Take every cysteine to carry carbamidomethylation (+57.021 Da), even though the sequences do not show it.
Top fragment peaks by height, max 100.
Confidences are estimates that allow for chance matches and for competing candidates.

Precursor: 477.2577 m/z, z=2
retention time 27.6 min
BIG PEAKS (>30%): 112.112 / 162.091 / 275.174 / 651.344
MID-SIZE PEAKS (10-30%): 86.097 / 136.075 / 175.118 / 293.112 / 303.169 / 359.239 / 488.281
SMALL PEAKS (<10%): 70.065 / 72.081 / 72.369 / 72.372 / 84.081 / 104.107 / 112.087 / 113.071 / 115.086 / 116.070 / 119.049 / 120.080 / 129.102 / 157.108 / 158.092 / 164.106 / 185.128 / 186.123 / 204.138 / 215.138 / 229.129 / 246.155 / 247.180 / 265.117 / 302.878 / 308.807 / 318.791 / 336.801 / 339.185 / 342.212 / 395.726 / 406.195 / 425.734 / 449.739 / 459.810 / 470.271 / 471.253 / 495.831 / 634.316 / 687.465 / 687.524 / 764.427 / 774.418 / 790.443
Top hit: [Delta:H(2)C(2)]-YLYEIAR (80%) or another sequence or form (20%)
Peak identities: 86.097: immonium L/I, 112.087: immonium R-NH3, 136.075: immonium Y, 157.108: y1-H2O, 158.092: y1-NH3, 162.091: a1, 175.118: y1, 185.128: int. IA, 229.129: y2-NH3, 246.155: y2, 265.117: int. YE-CO, 275.174: a2, 293.112: int. YE, 303.169: b2, 342.212: y3-NH3, 359.239: y3, 406.195: int. LYE, 470.271: y4-H2O, 471.253: y4-NH3, 488.281: y4, 634.316: y5-NH3, 651.344: y5, 764.427: y6

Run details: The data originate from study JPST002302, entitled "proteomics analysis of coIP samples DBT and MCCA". The sample derives from Mus musculus. Recorded for this sample: genotype: wild type; treatment: IgG control pull-down. Proteolytic enzyme: trypsin. Setup: Q Exactive, HCD.